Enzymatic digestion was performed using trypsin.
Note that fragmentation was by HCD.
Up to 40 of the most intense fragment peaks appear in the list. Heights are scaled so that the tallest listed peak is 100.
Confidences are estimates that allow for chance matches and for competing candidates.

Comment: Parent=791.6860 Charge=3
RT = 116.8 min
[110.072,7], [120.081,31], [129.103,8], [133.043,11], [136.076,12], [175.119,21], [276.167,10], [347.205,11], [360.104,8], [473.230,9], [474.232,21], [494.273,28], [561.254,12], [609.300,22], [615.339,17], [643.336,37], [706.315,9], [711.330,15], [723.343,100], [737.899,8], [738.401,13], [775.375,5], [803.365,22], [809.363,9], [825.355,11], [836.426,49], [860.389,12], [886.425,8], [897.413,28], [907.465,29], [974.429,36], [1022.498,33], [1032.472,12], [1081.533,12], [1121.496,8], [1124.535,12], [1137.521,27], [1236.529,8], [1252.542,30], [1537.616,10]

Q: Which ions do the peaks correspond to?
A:
imm F: 120.081
imm C(cam): 133.043
y1: 175.119
y2: 276.167
y3: 347.205
b4: 473.230
y4: 494.273
b10(2+): 561.254
y5: 609.300
a6: 615.339
b6: 643.336
y6-NH3: 706.315
y6: 723.343
a7: 775.375
b7: 803.365
y7: 836.426
b8: 860.389
y8: 907.465
b9: 974.429
y9: 1022.498
b10: 1121.496
y10: 1137.521
b11: 1236.529
y11: 1252.542
b14: 1537.616

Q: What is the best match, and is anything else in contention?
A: {"GRVC[+57.0215]GLC[+57.0215]GNFDDN[+0.9840]AINDFATR": 0.99}

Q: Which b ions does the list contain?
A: b4, b6, b7, b8, b9, b10, b11 and b14.